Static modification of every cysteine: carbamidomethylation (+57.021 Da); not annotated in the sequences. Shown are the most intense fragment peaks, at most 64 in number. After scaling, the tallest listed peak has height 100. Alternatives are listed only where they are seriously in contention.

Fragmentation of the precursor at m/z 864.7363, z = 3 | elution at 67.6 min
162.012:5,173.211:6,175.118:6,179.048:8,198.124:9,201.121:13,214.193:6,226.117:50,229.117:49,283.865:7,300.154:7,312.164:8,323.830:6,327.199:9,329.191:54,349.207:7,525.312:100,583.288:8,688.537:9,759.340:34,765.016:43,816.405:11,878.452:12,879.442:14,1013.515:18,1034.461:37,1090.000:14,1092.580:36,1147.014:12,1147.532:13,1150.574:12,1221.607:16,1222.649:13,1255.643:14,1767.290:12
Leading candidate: IDAPQSEQENCVAHNGSMVPVPGR - strong
Modified residues: only the fixed ones
Chemical formula: C106H170N34O38S2
Monoisotopic mass: 2591.1857 Da
Share of listed intensity explained: 58%
Cleavages seen: 8 of 23
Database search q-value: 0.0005
Precursor neutral mass: 2591.187 Da
Order not fixed by the main ion series: I1-D2, P4-V12, N15-V19, P20-V21, P22-G23
Labelled peaks: y1 175.118, y3 329.191, y5 525.312, y10 1013.515, y11 1150.574, y12 1221.607, y21²⁺ 1147.014, y21³⁺ 765.016, b2 229.117, b3 300.154, y3-NH3 312.164, a2 201.121, int PQ-CO 198.124, int PQ 226.117

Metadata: Peptides were generated by digestion with trypsin. The instrument in this experiment was Q Exactive; ions were fragmented by HCD.